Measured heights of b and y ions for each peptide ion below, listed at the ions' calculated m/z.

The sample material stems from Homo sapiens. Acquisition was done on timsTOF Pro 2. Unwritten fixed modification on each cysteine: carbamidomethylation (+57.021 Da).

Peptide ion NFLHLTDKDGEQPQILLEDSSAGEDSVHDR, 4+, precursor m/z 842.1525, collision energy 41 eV
BEGIN PEAKS
  375.2027|452 <b3>
  427.2048|522 <y3>
  457.7018|544 <y8 2+>
  493.2203|688 <y9 2+>
  526.2732|649 <y4>
  580.2523|496 <y11 2+>
  613.3052|478 <y5>
  625.3456|346 <b5>
  635.8068|443 <b11 2+>
  637.7658|373 <y12 2+>
  699.8361|627 <b12 2+>
  702.2871|535 <y13 2+>
  726.3933|460 <b6>
  728.3322|338 <y6>
  758.8292|377 <y14 2+>
  812.3917|1000 <b14 2+>
  815.3712|636 <y15 2+>
  841.4203|298 <b7>
  857.3748|298 <y7>
  868.9338|575 <b15 2+>
  914.3962|812 <y8>
  925.4758|746 <b16 2+>
  935.9425|688 <y17 2+>
  969.5153|333 <b8>
  982.0178|434 <b17 2+>
  984.4689|294 <y18 2+>
  985.4333|438 <y9>
  1072.4653|254 <y10>
  1084.5422|232 <b9>
  1104.0526|474 <b19 2+>
  1141.5636|272 <b10>
  1159.4974|224 <y11>
  1270.6062|254 <b11>
  1398.6648|303 <b12>
  1403.5669|88 <y13>
  1629.7351|39 <y15>
END PEAKS

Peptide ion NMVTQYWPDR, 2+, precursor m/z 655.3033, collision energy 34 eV
BEGIN PEAKS
  290.1459|464 <y2>
  345.1591|377 <b3>
  387.1987|529 <y3>
  573.2780|725 <y4>
  736.3413|681 <y5>
  737.3287|500 <b6>
  864.3999|1000 <y6>
  923.4080|507 <b7>
  965.4476|370 <y7>
END PEAKS

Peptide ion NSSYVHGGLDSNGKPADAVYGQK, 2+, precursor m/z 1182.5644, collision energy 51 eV
BEGIN PEAKS
  332.1928|696 <y3>
  452.1776|1000 <b4>
  665.3617|608 <y6>
  688.3049|689 <b6>
  745.3264|534 <b7>
  851.4258|392 <y8>
  948.4785|453 <y9>
  1030.4589|406 <b10>
  1416.6503|311 <b14>
END PEAKS

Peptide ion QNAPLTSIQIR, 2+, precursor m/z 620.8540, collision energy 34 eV
BEGIN PEAKS
  243.1088|543 <b2>
  416.2616|97 <y3>
  529.3456|243 <y4>
  616.3777|408 <y5>
  717.4254|670 <y6>
  825.4465|529 <b8>
  830.5094|1000 <y7>
  927.5622|762 <y8>
  998.5993|524 <y9>
  1112.6422|214 <y10>
END PEAKS

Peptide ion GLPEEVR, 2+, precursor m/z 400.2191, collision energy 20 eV
BEGIN PEAKS
  268.1656|180 <b3>
  274.1874|86 <y2>
  397.2082|85 <b4>
  403.2299|148 <y3>
  526.2507|100 <b5>
  532.2725|1000 <y4>
  625.3192|37 <b6>
END PEAKS

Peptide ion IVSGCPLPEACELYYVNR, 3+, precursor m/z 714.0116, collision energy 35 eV
BEGIN PEAKS
  289.1619|579 <y2>
  357.2133|175 <b4>
  388.2303|443 <y3>
  517.2439|738 <b5>
  551.2936|546 <y4>
  614.2966|858 <b6>
  707.3270|721 <y11 2+>
  714.3569|1000 <y5>
  727.3807|213 <b7>
  812.3954|667 <y13 2+>
  827.4410|781 <y6>
  953.4761|853 <b9>
  956.4836|503 <y7>
  964.4375|323 <y16 2+>
  1116.5143|383 <y8>
  1187.5514|475 <y9>
  1316.5940|224 <y10>
  1413.6467|350 <y11>
END PEAKS

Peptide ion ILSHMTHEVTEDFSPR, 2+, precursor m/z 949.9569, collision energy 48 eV
BEGIN PEAKS
  359.2037|405 <y3>
  451.2664|980 <b4>
  506.2722|451 <y4>
  582.3068|1000 <b5>
  683.3545|778 <b6>
  851.3893|595 <y7>
  949.4560|745 <b8>
  950.4578|549 <y8>
  1216.5593|569 <y10>
  1317.6069|157 <y11>
END PEAKS

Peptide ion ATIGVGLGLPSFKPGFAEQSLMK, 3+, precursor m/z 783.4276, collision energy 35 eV
BEGIN PEAKS
  286.1761|265 <b3>
  343.1976|816 <b4>
  442.2660|383 <b5>
  499.2875|459 <b6>
  612.3715|469 <b7>
  669.3930|377 <b8>
  735.3705|495 <y6>
  782.4771|275 <b9>
  783.9029|811 <y14 2+>
  806.4077|485 <y7>
  840.4449|648 <y15 2+>
  868.9556|944 <y16 2+>
  925.4977|459 <y17 2+>
  953.4761|541 <y8>
  954.0084|515 <y18 2+>
  966.5619|281 <b11>
  1010.4976|311 <y9>
  1032.0533|1000 <y20 2+>
  1088.5953|541 <y21 2+>
  1107.5503|709 <y10>
  1113.6302|556 <b12>
END PEAKS

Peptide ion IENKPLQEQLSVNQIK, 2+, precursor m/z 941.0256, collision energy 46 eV
BEGIN PEAKS
  243.1339|604 <b2>
  357.1768|836 <b3>
  502.2984|1000 <y4>
  582.3246|457 <b5>
  688.3988|759 <y6>
  695.4086|879 <b6>
  823.4672|509 <b7>
  929.5414|638 <y8>
  1058.5841|95 <y9>
  1080.5684|250 <b9>
  1186.6426|474 <y10>
  1396.7794|569 <y12>
END PEAKS

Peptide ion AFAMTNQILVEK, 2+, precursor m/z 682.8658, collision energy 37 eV
BEGIN PEAKS
  219.1128|324 <b2>
  276.1554|248 <y2>
  290.1499|662 <b3>
  375.2238|319 <y3>
  421.1904|187 <b4>
  488.3079|423 <y4>
  522.2381|120 <b5>
  601.3920|80 <y5>
  636.2810|99 <b6>
  729.4505|281 <y6>
  764.3396|589 <b7>
  843.4935|740 <y7>
  877.4236|154 <b8>
  944.5411|1000 <y8>
  990.5077|109 <b9>
  1075.5817|192 <y9>
  1146.6188|785 <y10>
  1293.6871|55 <y11>
END PEAKS